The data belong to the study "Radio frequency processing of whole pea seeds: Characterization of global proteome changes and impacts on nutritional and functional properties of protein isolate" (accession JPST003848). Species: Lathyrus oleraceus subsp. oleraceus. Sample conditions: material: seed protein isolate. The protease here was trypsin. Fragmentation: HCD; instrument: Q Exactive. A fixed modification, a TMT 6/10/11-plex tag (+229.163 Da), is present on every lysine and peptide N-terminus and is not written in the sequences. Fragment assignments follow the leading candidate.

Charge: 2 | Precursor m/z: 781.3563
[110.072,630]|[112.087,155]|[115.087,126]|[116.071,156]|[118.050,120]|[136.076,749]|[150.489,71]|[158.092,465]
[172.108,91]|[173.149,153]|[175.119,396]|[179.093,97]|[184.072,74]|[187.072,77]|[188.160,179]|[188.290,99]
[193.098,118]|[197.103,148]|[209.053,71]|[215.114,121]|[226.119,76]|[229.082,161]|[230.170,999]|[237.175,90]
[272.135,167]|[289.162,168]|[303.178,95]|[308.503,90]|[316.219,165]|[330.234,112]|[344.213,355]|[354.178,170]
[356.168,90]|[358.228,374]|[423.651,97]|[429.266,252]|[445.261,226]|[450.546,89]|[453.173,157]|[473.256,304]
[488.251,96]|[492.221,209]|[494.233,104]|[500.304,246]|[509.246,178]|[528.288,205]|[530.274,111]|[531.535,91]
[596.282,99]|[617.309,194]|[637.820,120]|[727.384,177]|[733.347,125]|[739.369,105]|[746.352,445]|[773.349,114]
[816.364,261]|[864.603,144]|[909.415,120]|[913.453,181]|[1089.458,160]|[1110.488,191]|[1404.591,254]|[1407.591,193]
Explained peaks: 175.119 (y1), 289.162 (y3), 509.246 (y5), 596.282 (y6), 816.364 (y8), 1089.458 (y11), 344.213 (b1), 473.256 (b2), 530.274 (b3), 617.309 (b4), 746.352 (b5), 909.415 (b6), 1110.488 (b9), 158.092 (y1-17), 215.114 (y2-17), 272.135 (y3-17), 492.221 (y5-17), 316.219 (a1), 445.261 (a2), 187.072 (internal EG), 112.087 (Imm-R-17), 136.076 (Imm-Y), 230.170 (intact tag)
Leading candidate: NEGSEYGSGYGGR
Reliability: near certain, 99%
Modifications: only the fixed ones
Theoretical neutral mass: 1560.7008 Da
Precursor mass error: -1.7 ppm
Intensity explained: 51%
Bond coverage: 11 of 12
From protein: Uncharacterized protein (KIW84_011824, A0A9D5BFW8)
Measured neutral mass: 1560.698 Da
Residues whose order the peaks leave open: none